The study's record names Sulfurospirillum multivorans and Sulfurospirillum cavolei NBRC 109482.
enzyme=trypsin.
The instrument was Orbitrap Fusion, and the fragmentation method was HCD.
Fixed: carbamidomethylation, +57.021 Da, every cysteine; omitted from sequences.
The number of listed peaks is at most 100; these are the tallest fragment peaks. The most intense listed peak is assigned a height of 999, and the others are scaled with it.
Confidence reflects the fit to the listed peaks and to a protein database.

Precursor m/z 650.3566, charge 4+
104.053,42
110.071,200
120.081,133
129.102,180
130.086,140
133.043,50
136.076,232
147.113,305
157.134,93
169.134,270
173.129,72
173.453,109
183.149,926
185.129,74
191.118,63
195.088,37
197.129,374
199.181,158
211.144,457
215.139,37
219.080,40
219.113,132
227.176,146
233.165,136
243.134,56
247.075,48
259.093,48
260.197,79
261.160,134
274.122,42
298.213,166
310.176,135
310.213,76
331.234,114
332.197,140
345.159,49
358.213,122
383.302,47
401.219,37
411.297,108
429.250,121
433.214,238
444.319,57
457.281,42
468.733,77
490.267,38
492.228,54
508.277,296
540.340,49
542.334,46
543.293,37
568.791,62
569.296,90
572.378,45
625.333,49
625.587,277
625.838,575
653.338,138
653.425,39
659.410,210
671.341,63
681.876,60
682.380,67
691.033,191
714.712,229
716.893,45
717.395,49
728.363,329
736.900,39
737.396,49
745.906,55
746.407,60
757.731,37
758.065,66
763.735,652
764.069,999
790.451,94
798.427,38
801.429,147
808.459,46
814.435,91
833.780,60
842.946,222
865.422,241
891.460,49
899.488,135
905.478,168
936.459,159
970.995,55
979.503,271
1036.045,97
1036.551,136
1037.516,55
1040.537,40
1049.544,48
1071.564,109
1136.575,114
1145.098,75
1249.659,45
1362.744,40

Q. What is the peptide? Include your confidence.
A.
#1 VPIFAICLGHQLLSIAHGYPTYK, very high

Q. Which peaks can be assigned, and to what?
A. immonium H = 110.071; immonium F = 120.081; y1-H2O = 129.102; y1-NH3 = 130.086; immonium C(cam) = 133.043; immonium Y = 136.076; y1 = 147.113; int AI-CO = 157.134; a2 = 169.134; int PI-CO = 183.149; int AI = 185.129; int FA-CO = 191.118; int GH = 195.088; b2 = 197.129; int LL-CO = 199.181; int PI = 211.144; int FA = 219.113; int LL = 227.176; int IF-CO = 233.165; int IF = 261.160; int IC = 274.122; y2 = 310.176; b3 = 310.213; int IFA = 332.197; int AIC = 345.159; int PIF = 358.213; int PIFA = 429.250; y7^2+ = 433.214; b4 = 457.281; y8^2+ = 468.733; y4-H2O = 490.267; int FAIC = 492.228; y4 = 508.277; int PIFAI = 542.334; y14^3+ = 543.293; y10^2+ = 568.791; y11^2+ = 625.333; y22^4+ = 625.587; y22^4+ isotope = 625.838; y17^3+ = 653.338; y5 = 671.341; y12^2+ = 681.876; y12^2+ isotope = 682.380; y18^3+ = 691.033; y19^3+ = 714.712; y6 = 728.363; y13-H2O^2+ = 736.900; y13-NH3^2+ = 737.396; y13^2+ = 745.906; y13^2+ isotope = 746.407; b7 = 801.429; y14^2+ = 814.435; y22^3+ = 833.780; y15^2+ = 842.946; y7 = 865.422; y16^2+ = 899.488; y8 = 936.459; y17-NH3^2+ = 970.995; y17^2+ = 979.503; y18^2+ = 1036.045; y18^2+ isotope = 1036.551; y9 = 1049.544; y19^2+ = 1071.564; y10 = 1136.575; y11 = 1249.659; y12 = 1362.744